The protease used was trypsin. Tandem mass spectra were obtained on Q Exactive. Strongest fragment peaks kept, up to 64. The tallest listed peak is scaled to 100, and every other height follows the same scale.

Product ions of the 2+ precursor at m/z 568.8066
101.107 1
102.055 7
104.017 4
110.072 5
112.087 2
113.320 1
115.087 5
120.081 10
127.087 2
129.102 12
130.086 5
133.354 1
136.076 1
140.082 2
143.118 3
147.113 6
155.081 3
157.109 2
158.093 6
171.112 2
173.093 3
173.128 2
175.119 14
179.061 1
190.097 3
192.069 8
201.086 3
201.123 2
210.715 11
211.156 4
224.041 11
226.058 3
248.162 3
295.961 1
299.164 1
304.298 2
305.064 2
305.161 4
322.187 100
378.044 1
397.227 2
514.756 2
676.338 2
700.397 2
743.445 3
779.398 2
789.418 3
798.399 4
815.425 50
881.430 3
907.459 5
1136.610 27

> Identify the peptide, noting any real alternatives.
RVTTLEDFR (98%)

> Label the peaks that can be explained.
  102.055 immonium E
  112.087 immonium R-17
  120.081 immonium F
  157.109 y1-18
  158.093 y1-17
  173.128 int VT-28
  175.119 y1
  201.123 int VT
  305.161 y2-17
  322.187 y2
  700.397 b6
  798.399 b7-17
  815.425 b7
  881.430 y7
  1136.610 precursor

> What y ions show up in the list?
y1, y2 and y7.

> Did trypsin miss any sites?
It contains 1, located after R1.